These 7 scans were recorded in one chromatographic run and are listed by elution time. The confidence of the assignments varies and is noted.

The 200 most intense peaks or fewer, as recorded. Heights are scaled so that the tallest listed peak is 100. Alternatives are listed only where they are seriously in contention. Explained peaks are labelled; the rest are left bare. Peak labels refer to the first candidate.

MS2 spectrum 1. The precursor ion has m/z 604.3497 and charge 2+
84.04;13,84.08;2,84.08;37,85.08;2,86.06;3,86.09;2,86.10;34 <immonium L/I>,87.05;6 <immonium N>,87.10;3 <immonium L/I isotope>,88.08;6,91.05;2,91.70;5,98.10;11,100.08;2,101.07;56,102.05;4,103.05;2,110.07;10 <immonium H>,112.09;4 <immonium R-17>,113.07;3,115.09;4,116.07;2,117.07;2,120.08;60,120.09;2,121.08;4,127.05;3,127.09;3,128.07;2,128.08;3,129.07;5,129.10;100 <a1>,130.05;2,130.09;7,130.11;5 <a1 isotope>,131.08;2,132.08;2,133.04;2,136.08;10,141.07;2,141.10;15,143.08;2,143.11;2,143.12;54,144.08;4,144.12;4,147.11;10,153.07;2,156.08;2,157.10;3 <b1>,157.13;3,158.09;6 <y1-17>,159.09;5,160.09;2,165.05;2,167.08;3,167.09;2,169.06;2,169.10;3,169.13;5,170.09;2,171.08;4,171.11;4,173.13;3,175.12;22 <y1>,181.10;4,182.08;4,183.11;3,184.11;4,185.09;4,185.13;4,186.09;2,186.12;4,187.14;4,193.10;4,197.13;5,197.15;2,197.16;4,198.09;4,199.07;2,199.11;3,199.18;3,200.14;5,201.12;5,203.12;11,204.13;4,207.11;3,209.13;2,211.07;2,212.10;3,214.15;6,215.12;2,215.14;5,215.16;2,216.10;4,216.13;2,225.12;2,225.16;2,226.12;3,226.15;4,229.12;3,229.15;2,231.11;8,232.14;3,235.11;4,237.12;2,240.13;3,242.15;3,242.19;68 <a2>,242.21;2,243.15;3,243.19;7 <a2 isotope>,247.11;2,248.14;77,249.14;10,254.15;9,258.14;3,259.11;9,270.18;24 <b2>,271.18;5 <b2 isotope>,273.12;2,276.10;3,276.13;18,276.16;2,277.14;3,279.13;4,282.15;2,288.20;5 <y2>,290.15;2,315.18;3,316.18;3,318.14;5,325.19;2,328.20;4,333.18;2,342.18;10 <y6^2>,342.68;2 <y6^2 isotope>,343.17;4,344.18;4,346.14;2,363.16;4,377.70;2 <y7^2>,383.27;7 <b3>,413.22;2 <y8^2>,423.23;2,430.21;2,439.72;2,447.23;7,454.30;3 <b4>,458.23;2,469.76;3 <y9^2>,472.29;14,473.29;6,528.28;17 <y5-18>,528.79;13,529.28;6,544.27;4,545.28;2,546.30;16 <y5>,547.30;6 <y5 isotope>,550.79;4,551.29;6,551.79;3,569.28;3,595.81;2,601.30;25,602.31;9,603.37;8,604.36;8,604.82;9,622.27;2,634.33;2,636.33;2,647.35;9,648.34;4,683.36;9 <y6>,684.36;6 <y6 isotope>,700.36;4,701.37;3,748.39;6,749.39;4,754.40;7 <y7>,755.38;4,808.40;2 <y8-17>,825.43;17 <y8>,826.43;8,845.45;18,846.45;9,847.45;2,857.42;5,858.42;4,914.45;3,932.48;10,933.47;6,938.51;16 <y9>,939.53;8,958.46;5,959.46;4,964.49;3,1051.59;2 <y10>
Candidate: [Carbamidomethyl]-VLIAAHGNSLR
Certainty: favoured, 80%
Other contenders: none found

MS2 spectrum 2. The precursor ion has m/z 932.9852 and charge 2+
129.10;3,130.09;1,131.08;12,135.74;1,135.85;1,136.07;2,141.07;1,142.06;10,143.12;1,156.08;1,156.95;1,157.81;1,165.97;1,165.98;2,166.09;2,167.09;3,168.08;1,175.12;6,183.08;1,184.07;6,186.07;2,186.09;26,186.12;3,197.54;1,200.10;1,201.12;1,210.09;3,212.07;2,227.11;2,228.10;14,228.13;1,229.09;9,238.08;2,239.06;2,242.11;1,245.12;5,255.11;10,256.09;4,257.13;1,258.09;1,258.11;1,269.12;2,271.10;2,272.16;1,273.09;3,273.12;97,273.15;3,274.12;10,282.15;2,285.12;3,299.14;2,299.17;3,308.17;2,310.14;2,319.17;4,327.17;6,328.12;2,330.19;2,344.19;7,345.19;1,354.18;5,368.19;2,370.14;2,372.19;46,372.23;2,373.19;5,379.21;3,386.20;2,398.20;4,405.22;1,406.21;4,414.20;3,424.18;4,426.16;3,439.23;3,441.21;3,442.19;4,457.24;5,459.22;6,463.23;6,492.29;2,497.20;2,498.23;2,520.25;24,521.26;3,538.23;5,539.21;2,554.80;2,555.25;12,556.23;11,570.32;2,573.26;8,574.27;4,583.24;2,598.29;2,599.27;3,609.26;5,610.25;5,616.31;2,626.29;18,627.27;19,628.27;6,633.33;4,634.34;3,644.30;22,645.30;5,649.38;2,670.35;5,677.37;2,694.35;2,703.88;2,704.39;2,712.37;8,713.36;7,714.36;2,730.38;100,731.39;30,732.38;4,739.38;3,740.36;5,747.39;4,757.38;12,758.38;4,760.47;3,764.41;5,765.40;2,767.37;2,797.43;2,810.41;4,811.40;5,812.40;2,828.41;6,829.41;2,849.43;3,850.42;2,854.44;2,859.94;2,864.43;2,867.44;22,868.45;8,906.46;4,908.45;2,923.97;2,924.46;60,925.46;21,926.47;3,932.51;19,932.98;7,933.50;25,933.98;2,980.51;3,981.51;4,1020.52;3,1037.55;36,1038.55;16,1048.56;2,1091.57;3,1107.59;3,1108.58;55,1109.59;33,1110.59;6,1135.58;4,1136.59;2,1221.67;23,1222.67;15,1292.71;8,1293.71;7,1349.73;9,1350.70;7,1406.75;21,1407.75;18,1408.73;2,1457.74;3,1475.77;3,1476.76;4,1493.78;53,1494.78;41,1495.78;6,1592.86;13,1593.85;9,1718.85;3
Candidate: unidentified

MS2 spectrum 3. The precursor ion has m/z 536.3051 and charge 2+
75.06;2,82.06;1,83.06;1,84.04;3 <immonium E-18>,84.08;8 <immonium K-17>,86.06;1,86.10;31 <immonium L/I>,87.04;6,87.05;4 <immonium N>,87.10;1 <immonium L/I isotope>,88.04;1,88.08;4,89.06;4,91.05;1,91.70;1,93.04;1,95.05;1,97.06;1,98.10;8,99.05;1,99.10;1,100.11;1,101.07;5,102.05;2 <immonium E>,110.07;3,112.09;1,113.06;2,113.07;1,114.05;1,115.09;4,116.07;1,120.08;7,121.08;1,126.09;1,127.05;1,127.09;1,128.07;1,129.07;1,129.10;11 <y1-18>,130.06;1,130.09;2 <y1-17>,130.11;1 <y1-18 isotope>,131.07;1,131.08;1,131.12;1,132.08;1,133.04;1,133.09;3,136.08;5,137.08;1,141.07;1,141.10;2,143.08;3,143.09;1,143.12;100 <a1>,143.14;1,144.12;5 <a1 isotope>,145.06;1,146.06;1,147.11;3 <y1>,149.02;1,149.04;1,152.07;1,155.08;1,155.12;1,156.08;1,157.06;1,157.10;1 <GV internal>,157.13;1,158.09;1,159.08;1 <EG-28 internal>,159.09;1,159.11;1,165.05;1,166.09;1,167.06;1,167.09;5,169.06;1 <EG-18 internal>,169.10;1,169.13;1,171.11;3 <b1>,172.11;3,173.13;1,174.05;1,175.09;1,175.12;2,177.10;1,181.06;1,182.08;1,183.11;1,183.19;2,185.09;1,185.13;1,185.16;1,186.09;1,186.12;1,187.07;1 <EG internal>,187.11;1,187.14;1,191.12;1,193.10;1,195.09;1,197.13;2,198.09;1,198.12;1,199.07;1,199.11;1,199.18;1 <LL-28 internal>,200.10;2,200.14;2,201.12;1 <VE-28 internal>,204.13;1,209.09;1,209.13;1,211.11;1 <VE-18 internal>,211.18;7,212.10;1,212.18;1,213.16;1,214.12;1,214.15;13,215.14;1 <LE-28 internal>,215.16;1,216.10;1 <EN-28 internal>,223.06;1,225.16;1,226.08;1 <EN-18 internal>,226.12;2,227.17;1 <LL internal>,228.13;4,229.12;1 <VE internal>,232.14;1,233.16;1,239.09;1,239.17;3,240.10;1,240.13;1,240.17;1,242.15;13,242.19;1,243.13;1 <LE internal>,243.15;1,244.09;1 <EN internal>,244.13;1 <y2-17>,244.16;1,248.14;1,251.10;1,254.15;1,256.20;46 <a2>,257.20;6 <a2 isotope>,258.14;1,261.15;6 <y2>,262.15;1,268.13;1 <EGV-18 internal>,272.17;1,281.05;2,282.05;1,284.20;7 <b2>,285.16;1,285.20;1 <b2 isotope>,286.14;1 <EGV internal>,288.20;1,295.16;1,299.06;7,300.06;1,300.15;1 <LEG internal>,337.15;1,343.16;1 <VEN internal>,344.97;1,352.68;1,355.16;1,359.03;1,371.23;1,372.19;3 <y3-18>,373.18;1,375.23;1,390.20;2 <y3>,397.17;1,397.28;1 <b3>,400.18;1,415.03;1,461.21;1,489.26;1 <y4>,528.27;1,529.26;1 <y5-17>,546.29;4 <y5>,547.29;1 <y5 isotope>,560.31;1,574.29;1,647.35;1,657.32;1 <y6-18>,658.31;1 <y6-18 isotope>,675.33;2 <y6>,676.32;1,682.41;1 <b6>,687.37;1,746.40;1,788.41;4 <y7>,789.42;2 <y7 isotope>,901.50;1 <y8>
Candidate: [Carbamidomethyl]-LLLEGVENK
Certainty: favoured, 75%
Other contenders: none found

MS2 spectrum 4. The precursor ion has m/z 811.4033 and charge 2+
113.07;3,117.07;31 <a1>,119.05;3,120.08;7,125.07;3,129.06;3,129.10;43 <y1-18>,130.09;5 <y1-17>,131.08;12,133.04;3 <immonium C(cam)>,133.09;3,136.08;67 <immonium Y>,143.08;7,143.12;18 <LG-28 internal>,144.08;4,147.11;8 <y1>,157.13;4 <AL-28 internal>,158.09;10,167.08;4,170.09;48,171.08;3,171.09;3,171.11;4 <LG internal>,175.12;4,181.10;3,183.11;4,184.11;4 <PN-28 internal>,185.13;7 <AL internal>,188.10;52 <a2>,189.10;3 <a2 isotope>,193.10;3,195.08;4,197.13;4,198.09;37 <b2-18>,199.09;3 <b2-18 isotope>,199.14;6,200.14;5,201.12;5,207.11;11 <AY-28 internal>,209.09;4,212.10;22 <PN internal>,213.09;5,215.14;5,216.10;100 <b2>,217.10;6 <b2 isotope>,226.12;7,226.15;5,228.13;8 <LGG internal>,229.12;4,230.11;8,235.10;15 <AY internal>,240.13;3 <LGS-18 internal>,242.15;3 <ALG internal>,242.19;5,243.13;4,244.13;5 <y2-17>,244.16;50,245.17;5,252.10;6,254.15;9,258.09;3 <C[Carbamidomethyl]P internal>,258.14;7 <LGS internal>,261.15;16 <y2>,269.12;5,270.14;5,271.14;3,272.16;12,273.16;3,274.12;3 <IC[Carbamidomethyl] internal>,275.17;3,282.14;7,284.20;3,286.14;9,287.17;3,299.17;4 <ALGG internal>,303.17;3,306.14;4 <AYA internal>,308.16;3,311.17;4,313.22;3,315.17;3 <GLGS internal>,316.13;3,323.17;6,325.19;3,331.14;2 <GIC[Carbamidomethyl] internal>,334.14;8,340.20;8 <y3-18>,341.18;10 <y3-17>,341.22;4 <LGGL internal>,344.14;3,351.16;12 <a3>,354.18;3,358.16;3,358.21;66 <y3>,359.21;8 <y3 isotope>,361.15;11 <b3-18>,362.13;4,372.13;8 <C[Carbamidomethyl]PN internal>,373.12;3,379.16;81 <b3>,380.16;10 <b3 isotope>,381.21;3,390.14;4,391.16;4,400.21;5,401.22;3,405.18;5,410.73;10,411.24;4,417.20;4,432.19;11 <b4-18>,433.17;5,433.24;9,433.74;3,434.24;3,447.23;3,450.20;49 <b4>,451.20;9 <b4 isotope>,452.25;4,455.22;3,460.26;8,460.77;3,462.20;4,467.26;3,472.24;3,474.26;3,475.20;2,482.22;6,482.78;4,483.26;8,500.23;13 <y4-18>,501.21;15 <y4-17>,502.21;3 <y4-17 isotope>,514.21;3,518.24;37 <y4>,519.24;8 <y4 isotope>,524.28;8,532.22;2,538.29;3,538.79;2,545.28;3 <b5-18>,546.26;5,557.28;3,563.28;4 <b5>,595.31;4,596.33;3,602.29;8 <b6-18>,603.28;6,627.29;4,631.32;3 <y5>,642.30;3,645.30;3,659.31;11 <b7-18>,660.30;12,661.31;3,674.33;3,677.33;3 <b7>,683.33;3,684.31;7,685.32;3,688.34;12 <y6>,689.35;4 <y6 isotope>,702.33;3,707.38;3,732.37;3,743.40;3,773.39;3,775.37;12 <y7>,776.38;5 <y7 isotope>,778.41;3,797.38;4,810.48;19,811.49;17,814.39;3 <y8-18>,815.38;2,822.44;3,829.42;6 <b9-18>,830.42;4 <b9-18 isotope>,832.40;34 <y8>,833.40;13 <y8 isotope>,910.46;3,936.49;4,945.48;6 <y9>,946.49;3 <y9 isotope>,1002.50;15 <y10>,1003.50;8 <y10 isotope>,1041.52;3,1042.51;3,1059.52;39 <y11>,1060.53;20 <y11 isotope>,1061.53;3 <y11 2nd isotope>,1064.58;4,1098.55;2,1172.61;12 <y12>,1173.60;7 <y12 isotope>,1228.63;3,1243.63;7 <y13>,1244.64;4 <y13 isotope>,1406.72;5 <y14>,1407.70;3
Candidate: [Carbamidomethyl]-SAYALGGLGSGIC[Carbamidomethyl]PNK
Certainty: favoured, 65%
Other contenders: none found

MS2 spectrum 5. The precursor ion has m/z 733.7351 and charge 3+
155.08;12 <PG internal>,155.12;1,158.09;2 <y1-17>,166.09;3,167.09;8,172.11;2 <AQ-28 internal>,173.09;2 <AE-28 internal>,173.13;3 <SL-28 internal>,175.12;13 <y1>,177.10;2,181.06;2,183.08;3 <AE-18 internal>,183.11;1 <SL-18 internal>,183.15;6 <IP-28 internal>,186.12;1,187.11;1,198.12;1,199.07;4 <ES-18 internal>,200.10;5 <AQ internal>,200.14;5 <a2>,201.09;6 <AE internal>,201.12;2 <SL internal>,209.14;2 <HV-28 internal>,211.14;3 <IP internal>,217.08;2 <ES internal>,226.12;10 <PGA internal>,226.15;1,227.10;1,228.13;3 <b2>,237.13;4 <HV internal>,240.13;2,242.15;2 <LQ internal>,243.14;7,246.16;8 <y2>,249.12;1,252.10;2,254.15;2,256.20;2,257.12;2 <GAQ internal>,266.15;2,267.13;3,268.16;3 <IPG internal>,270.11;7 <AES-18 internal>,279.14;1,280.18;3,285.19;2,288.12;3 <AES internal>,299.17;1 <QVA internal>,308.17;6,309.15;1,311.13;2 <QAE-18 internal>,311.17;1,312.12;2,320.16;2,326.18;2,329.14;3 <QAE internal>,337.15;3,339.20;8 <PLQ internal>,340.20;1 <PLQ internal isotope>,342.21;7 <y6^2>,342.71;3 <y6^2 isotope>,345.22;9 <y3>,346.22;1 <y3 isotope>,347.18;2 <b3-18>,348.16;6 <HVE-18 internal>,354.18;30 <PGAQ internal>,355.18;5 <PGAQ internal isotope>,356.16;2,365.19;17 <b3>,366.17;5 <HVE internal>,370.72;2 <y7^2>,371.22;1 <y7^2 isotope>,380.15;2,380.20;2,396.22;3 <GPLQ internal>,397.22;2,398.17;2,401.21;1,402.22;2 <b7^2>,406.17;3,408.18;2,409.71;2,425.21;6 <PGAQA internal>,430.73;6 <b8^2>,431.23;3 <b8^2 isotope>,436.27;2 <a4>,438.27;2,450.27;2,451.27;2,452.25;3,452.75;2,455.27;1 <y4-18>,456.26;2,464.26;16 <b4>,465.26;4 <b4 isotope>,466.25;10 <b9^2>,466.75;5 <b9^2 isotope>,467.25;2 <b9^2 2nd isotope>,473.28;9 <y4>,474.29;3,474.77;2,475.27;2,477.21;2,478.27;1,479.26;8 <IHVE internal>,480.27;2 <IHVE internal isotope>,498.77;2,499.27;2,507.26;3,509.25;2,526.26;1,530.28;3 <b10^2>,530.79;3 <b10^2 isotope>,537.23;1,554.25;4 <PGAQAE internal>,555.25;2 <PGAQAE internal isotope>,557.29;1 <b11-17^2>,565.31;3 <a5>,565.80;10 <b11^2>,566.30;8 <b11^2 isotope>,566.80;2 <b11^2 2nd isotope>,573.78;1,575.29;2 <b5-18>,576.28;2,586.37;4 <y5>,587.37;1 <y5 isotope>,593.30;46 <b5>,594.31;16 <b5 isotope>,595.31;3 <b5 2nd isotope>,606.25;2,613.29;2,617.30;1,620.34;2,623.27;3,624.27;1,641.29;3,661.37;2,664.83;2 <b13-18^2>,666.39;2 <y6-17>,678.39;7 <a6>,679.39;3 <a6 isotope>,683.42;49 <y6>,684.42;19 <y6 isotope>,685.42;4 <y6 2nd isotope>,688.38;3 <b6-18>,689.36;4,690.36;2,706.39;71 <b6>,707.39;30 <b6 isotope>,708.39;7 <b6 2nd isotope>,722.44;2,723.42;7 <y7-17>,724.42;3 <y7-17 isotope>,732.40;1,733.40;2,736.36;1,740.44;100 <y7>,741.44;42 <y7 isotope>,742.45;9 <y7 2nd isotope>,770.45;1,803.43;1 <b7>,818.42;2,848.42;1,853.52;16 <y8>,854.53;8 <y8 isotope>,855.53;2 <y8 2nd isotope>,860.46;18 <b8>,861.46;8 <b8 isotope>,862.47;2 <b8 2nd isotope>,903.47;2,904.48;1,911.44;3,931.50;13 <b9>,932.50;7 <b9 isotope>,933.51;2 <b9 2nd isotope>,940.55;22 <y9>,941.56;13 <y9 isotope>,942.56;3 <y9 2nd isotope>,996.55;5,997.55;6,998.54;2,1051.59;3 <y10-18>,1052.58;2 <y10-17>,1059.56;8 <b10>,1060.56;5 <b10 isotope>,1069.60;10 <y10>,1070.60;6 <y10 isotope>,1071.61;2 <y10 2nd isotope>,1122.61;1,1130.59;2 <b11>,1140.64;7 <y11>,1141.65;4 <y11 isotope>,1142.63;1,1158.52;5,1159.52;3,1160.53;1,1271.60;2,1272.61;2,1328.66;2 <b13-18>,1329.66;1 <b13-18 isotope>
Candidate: [Carbamidomethyl]-GIHVEIPGAQAESLGPLQVAR
Certainty: favoured, 75%
Other contenders: none found

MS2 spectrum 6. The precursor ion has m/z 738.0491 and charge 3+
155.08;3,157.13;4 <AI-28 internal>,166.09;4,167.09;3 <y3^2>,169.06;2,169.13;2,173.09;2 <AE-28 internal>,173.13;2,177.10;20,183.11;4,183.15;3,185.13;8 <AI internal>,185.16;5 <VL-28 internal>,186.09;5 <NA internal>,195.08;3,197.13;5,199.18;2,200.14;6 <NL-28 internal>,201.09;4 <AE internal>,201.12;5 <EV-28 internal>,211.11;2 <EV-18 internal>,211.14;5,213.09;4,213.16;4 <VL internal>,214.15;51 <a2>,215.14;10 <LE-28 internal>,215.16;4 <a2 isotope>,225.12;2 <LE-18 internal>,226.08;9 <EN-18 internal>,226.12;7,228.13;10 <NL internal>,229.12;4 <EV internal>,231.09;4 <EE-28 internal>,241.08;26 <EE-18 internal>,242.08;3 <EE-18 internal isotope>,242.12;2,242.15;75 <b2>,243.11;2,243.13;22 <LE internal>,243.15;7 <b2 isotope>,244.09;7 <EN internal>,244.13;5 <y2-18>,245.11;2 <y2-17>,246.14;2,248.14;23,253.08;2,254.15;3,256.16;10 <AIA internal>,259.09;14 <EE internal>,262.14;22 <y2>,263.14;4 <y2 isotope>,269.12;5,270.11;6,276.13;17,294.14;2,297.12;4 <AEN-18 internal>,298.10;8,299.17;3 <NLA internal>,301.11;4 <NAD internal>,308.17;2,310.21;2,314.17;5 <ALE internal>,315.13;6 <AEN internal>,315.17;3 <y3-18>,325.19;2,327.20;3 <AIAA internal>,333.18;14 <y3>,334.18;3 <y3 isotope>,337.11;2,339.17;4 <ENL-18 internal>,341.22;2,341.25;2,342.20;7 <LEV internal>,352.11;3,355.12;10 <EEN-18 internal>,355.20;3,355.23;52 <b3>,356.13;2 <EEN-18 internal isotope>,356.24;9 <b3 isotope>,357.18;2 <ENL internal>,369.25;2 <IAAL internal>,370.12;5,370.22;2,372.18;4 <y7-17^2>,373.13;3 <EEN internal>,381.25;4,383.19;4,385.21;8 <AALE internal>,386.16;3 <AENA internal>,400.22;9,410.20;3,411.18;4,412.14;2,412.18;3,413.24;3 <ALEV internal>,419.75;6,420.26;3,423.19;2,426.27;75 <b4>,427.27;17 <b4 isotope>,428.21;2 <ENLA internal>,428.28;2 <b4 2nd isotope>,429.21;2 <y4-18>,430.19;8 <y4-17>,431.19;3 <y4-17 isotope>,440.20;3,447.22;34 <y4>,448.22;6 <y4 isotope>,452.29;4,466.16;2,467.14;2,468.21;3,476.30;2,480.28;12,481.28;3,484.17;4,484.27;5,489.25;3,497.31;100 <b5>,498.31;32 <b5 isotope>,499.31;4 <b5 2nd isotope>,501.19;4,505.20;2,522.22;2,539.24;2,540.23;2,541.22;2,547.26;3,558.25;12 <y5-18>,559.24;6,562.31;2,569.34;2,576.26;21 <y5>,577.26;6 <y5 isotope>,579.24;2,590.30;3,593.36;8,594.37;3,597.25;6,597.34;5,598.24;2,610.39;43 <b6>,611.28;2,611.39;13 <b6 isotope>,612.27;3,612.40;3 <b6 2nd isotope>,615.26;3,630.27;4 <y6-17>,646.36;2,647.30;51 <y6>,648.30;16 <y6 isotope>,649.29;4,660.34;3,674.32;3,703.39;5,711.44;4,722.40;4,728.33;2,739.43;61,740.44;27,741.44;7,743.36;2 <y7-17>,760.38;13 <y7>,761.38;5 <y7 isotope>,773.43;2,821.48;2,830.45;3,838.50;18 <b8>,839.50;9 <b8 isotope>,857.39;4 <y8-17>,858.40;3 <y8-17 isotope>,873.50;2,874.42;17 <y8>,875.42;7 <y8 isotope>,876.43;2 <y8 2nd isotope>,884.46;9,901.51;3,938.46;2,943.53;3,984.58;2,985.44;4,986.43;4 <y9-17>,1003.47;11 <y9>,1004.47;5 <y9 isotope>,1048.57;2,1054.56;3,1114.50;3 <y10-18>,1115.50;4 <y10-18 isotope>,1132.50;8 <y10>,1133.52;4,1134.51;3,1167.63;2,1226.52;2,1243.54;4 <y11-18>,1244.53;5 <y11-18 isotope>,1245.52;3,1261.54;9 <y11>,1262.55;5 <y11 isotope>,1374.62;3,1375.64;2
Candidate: [Carbamidomethyl]-IAIAALEVLEEENLAENADK
Certainty: favoured, 75%
Other contenders: none found

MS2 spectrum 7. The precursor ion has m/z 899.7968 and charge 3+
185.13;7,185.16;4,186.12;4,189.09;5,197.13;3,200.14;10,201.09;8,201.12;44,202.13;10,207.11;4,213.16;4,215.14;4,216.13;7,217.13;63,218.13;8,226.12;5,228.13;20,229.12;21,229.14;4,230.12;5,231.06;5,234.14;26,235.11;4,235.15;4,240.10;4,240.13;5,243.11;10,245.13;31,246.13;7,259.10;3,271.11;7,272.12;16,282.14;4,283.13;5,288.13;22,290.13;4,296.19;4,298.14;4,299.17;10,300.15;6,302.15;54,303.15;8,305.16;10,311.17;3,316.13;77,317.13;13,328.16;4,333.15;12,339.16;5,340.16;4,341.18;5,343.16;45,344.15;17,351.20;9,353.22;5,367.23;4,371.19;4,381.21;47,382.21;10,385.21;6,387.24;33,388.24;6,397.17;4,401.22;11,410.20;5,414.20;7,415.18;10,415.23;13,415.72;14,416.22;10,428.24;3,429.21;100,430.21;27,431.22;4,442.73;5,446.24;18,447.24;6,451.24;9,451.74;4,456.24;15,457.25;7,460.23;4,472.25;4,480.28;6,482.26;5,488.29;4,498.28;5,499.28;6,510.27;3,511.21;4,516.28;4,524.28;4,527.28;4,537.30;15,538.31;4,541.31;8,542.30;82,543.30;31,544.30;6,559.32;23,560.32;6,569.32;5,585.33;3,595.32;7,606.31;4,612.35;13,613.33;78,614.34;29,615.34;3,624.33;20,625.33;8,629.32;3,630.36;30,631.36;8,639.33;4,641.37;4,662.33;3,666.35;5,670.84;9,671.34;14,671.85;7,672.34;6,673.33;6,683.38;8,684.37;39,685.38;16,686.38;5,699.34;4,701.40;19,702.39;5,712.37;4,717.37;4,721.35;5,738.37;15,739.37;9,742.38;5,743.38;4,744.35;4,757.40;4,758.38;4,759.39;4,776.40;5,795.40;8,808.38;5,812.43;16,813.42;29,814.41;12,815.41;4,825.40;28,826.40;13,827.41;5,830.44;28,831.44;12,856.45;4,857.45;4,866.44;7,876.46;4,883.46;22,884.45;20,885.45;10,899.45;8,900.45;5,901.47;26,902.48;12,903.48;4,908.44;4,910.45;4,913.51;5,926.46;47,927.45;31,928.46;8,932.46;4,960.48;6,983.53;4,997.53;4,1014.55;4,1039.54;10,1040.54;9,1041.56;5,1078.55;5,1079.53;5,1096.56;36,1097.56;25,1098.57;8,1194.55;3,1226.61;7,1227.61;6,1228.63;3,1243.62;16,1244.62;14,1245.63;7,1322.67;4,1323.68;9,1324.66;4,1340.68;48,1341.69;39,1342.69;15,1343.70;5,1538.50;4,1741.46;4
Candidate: none found

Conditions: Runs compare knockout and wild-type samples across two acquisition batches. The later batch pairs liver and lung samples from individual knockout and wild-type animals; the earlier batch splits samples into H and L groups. The sample: genotype: wild type. Digestion enzyme: trypsin. The spectra were recorded with HCD fragmentation.